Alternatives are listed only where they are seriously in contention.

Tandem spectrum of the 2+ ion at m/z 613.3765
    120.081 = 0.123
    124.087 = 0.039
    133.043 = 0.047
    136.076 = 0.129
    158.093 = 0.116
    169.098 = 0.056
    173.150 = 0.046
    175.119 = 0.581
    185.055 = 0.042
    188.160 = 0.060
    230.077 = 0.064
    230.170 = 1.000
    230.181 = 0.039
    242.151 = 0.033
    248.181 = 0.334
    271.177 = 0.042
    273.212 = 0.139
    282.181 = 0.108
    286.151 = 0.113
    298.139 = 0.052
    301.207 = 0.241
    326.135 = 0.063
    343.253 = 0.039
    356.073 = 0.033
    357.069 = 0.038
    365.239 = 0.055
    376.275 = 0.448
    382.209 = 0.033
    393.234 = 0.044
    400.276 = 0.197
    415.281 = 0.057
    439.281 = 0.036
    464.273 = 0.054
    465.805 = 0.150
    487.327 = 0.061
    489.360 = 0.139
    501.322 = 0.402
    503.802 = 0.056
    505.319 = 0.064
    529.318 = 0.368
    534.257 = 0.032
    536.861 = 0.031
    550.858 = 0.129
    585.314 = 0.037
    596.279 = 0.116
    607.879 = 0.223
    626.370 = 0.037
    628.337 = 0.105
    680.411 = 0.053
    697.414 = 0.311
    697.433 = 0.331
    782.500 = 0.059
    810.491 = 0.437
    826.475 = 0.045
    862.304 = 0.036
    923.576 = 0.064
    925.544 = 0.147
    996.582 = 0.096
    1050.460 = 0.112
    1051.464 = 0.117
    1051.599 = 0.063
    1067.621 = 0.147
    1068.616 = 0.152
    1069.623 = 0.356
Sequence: [+229.1629]-AVEPALLQR
Confidence: 99%
Could also be: -
Mods: a TMT 6/10/11-plex tag on the N-terminus | Mass error: -0.7 ppm | Cleavages seen: 8 of 8 | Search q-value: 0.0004 | Source protein: Chondroitin sulfate synthase 2 (CHPF, Q8IZ52) | Protein positions: 722-730 | Stretches of unproven order: none
Ion assignments: [(175.119, "y1"), (697.433, "y6"), (826.475, "y7"), (925.544, "y8"), (301.207, "b1"), (400.276, "b2"), (529.318, "b3"), (626.370, "b4"), (697.414, "b5"), (810.491, "b6"), (923.576, "b7"), (158.093, "y1-NH3"), (286.151, "y2-NH3"), (680.411, "y6-NH3"), (273.212, "a1"), (501.322, "a3"), (782.500, "a6"), (282.181, "int PAL"), (298.139, "int EPA"), (230.170, "tag ion")]

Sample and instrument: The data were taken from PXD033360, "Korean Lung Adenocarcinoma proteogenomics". Taxon: Homo sapiens. The peptides result from digestion with trypsin. Instrument: Q Exactive (fragmentation by HCD).